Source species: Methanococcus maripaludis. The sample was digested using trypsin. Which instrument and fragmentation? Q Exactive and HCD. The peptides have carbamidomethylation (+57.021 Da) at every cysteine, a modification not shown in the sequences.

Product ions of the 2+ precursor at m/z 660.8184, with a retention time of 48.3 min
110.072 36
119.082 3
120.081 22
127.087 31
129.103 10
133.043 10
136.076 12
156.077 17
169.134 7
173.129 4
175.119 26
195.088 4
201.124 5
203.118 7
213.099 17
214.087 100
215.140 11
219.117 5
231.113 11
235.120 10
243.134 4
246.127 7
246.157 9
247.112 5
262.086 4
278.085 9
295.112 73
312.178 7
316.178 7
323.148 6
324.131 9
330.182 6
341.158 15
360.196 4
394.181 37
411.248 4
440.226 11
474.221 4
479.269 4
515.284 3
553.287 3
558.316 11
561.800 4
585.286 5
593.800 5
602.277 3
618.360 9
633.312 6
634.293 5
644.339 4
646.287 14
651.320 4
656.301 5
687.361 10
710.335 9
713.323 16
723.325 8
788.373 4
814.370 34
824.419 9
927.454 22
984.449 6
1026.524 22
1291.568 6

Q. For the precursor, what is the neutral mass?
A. Evaluating 2 × (m/z − 1.00728) gives 1319.622 Da.

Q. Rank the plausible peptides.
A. FM[Oxidation]VITGSEVQGH
Posterior probability: 99%
Other contenders: none

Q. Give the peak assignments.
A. 156.08 (y1); 213.10 (y2); 341.16 (y3); 440.23 (y4); 656.30 (y6); 713.32 (y7); 814.37 (y8); 927.45 (y9); 1026.52 (y10); 295.11 (b2); 394.18 (b3); 195.09 (y2-H2O); 323.15 (y3-H2O); 324.13 (y3-NH3); 231.11 (b2-CH4SO); 330.18 (b3-CH4SO); 215.14 (int(IT)); 219.12 (int(M[Oxidation]V-CO)); 247.11 (int(M[Oxidation]V)); 360.20 (int(M[Oxidation]VI)); 110.07 (imm(H)); 120.08 (imm(F))

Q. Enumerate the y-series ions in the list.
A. y1, y2, y3, y4, y6, y7, y8, y9 and y10.